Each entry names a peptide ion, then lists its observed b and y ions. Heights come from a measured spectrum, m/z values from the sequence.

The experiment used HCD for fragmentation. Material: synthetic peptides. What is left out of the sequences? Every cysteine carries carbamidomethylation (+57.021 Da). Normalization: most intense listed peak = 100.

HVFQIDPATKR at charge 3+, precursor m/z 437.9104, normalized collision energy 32
175.119   15% y1
237.135   30% b2
256.634   6% b4^2
286.679   51% y5^2
303.214   4% y2
313.176   1% b5^2
344.193   2% y6^2
384.203   12% b3
404.262   22% y3
464.764   1% y8^2
475.299   31% y4
512.262   52% b4
538.298   2% y9^2
572.352   100% y5
625.346   8% b5
687.378   11% y6
740.373   13% b6
800.462   4% y7
928.521   1% y8

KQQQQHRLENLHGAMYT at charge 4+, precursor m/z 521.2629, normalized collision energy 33
120.066   73% y1
283.129   6% y2
430.894   2% b10^3
481.238   3% y12^3
513.278   3% b4
514.275   27% b12^3
524.294   4% b8^2
533.282   98% b13^3
556.961   100% b14^3
600.641   8% b15^3
645.837   9% b10^2
702.379   26% b11^2
770.908   9% b12^2
799.419   3% b13^2
834.938   12% b14^2
900.458   5% b15^2

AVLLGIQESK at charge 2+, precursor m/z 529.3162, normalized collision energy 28
147.113   8% y1
171.113   54% b2
234.145   5% y2
284.197   61% b3
363.187   4% y3
387.721   4% y7^2
397.281   9% b4
444.263   26% y8^2
454.302   4% b5
491.246   9% y4
567.386   2% b6
604.330   9% y5
661.352   100% y6
774.436   53% y7
887.520   49% y8

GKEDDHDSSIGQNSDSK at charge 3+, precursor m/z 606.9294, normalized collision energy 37
147.113   25% y1
186.124   36% b2
234.145   92% y2
349.172   19% y3
436.204   33% y4
442.673   17% b8^2
486.189   17% b9^2
550.247   46% y5
735.327   100% y7
848.411   27% y8
935.443   18% y9
971.370   27% b9
1137.502   18% y11

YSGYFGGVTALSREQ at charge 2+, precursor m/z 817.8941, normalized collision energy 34
147.076   2% y1
251.103   20% b2
276.119   1% y2
308.124   45% b3
432.220   6% y3
471.187   6% b4
519.252   25% y4
618.256   1% b5
632.336   19% y5
675.277   1% b6
703.373   24% y6
732.299   1% b7
804.421   63% y7
831.367   1% b8
903.489   14% y8
960.511   29% y9
1017.532   100% y10
1164.601   70% y11
1327.664   6% y12
1359.669   1% b13
1384.686   12% y13
1471.718   6% y14
1488.712   1% b14